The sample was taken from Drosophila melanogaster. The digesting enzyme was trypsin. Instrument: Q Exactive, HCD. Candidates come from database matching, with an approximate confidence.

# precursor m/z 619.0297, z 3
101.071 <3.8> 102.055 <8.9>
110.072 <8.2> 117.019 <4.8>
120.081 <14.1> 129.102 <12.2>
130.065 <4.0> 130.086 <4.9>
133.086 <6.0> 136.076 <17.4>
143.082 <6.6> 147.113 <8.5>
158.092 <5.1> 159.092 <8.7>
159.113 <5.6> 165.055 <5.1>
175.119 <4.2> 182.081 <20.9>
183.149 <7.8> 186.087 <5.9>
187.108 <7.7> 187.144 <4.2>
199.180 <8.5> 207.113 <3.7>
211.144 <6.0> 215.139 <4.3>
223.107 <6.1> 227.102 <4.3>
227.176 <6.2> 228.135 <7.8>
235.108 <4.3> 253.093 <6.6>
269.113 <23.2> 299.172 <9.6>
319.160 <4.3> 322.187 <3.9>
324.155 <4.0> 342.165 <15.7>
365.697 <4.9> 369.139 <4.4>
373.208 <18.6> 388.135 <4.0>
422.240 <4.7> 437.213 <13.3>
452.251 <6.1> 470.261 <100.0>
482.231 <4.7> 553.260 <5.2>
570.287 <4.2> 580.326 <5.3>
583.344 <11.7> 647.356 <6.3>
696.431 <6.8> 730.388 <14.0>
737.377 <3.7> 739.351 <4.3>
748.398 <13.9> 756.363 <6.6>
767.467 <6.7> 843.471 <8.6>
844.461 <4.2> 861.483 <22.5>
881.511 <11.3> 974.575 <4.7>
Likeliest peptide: LAHDPLTLINALLPPEK, probability 99%
Mass error: +3.1 ppm; Backbone bonds with an ion: 12 of 16; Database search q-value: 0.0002; Neutral mass: 1854.067 Da
What each peak is: 470.261 = y4 | 861.483 = b8 | 373.208 = y3 | 730.388 = b7-H2O | 748.398 = b7 | 437.213 = b4 | 129.102 = y1-H2O | 583.344 = y5 | 881.511 = y8 | 299.172 = internal-INA | 102.055 = immonium E | 843.471 = b8-H2O | 147.113 = y1 | 199.180 = internal-LI-CO | 110.072 = immonium H | 183.149 = internal-PL-CO | 228.135 = internal-IN | 187.108 = y3^2 | 696.431 = y6 | 767.467 = y7 | 253.093 = internal-HD | 647.356 = b6 | 227.176 = internal-LI | 452.251 = y4-H2O | 211.144 = internal-PL | 186.087 = internal-NA | 580.326 = b11^2 | 158.092 = internal-NA-CO | 130.086 = y1-NH3 | 365.697 = b7-H2O^2 | 422.240 = b8-H2O^2 | 974.575 = b9 | 215.139 = internal-LT | 227.102 = internal-PE | 187.144 = internal-LT-CO | 324.155 = internal-PPE | 322.187 = b3